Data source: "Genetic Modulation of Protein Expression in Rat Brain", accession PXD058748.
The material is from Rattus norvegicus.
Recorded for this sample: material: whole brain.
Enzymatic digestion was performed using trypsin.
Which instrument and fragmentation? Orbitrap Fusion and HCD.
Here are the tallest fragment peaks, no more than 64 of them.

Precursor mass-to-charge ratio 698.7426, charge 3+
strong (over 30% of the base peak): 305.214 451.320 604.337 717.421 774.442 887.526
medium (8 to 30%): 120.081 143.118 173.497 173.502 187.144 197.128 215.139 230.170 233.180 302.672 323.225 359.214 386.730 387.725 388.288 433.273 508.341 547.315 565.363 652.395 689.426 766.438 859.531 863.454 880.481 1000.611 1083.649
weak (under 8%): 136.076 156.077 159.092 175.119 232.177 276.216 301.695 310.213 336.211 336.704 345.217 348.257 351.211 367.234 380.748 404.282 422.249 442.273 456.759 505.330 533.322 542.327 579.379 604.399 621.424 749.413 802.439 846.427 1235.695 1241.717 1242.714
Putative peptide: [+304.2071]-QNGIGILTLNNSNK[+304.2071] (confidence 99%)
Chemical formula: C78[13C]14H158N22[15N]4O28
Calculated monoisotopic mass: 2093.2090 Da
Mass error: -1.4 ppm
From protein: Ethylmalonyl-CoA decarboxylase (Echdc1, Q6AYG5)
Location: 53-66
Taxon: Rattus norvegicus
Observed mass: 2093.206 Da
Order not shown by the fragments: T8-L9
Interpreted peaks: int LT-CO 187.14; int LT-H2O 197.13; int LT 215.14; cleaved tag 305.21; b1+ 433.27; y1+ 451.32; b2+ 547.32; y2+ 565.36; b3+ 604.34; y3+ 652.40; a4+ 689.43; b4+ 717.42; y4-NH3+ 749.41; y4+ 766.44; b5+ 774.44; a6+ 859.53; y5-NH3+ 863.45; y5+ 880.48; b6+ 887.53; b7+ 1000.61; b8-H2O+ 1083.65